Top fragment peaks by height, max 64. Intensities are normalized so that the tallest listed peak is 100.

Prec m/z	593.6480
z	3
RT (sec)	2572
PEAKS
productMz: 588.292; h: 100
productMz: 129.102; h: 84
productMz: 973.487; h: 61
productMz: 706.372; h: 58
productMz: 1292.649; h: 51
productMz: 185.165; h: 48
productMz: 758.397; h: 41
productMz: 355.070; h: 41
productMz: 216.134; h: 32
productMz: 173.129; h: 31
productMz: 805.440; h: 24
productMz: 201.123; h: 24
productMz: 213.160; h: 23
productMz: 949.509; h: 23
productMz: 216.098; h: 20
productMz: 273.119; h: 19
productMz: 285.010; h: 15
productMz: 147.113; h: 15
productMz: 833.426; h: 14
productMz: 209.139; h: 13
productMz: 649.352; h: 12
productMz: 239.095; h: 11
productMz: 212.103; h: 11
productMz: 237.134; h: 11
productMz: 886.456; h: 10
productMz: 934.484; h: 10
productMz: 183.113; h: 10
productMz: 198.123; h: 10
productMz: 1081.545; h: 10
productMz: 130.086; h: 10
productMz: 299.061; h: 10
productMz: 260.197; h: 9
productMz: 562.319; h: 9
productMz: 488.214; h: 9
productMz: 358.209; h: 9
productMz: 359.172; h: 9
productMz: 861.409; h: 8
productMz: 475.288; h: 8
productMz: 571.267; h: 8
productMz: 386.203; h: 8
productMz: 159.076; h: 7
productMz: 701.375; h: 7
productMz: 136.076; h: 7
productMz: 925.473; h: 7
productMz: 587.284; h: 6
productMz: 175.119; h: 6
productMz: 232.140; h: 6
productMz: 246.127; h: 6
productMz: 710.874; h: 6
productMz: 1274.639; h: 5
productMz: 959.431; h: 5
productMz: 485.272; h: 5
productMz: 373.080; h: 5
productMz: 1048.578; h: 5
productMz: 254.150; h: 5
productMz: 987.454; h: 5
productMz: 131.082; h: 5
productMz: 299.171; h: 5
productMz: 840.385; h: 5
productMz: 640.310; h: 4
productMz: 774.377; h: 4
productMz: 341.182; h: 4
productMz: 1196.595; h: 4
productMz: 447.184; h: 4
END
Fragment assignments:
147.113: y1 +K
260.197: y2 +I
475.288: y4 +SQ
562.319: y5 +S
649.352: y6 +S
706.372: y7 +G
805.440: y8 +V
934.484: y9 +E
1081.545: y10 +F
1292.649: y12 +PN
710.874: y13++ +K
833.426: y16++ +SAS
201.123: b2 +IS
129.102: y1-H2O
130.086: y1-NH3
1274.639: y12-H2O
183.113: b2-H2O
254.150: b3-H2O
341.182: b4-H2O
173.129: a2
359.172: internal PNF
488.214: internal PNFE
587.284: internal PNFEV
Top candidate: ISASKPNFEVGSSSQIK
ID confidence: secure
Also possible: -
Molecular formula: C77H127N21O27; Calculated mass: 1777.9210 Da; Error: +0.6 ppm; Matched intensity: 40%; Backbone bonds with an ion: 13 of 16; Source protein: Anamorsin (CIAPIN1, A0A8C4EU86); Taxon: Dicentrarchus labrax; Measured neutral mass: 1777.922 Da; Order not shown by the fragments: A3-S4, P6-N7, S14-Q15
Probably co-isolated: IVSQGIPMNAR (2+), giving y1 175.119, b2 213.160, b5 485.272, y5 588.292, y6 701.375, y7 758.397, y8 886.456, y9 973.487

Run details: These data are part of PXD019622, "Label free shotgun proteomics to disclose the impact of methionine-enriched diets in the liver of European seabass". Biological source: Dicentrarchus labrax. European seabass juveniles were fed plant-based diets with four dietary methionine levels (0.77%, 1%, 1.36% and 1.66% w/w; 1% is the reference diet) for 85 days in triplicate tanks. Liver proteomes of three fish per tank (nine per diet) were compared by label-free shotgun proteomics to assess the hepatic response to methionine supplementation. Recorded for this sample: material: liver; time: 85 days of feeding. Proteins were digested with trypsin. Analysis was carried out on Q Exactive.